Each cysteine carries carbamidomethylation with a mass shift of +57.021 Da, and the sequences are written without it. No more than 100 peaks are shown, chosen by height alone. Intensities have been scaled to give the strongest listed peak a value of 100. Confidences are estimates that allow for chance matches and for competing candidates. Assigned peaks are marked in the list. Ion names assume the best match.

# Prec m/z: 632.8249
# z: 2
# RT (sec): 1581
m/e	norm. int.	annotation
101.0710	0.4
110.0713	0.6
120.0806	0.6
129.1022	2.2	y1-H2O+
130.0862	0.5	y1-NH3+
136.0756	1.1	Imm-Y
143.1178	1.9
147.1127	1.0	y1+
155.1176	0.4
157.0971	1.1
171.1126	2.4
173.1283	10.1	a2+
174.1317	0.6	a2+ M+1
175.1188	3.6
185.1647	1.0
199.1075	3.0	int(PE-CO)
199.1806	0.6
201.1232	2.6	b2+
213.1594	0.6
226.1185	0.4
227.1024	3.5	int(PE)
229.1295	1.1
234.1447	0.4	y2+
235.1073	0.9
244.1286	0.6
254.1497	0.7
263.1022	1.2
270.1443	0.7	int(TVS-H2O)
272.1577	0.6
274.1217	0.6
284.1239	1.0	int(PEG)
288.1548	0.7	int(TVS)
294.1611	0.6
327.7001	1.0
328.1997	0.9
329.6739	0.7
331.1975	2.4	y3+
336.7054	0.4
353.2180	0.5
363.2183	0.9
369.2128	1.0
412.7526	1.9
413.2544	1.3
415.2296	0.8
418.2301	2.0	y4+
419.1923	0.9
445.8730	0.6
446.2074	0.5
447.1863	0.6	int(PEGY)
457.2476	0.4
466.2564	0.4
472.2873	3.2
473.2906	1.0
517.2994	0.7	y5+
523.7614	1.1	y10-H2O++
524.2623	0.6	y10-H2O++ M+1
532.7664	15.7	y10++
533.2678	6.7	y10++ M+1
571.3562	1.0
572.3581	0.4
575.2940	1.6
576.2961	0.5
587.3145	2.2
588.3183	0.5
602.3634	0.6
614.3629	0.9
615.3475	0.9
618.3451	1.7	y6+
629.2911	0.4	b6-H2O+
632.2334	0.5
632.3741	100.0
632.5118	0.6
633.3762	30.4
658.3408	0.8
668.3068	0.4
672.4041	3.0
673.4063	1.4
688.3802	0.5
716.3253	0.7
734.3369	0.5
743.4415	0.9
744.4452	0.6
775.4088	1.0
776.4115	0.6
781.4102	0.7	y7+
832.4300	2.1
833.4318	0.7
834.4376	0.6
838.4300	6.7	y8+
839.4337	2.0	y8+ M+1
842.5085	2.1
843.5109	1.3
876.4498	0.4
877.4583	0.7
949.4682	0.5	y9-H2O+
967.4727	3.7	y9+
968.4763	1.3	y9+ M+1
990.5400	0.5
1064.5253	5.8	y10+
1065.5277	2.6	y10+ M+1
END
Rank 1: SIPEGYTVSPSK [0.99]
Modified residues: none; Formula: C56H89N13O20; Calculated mass: 1263.6347 Da; Precursor error: +0.4 ppm; Explained intensity: 30%; Backbone bonds with an ion: 10 of 11; Protein match: ATP-dependent zinc metalloprotease FtsH (hflB, A0A2A2UPZ9); Organism: Streptomyces albidoflavus

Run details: Enzymatic digestion was performed using trypsin. The fragmentation method was HCD, and the measurements were made on Orbitrap Exploris 480.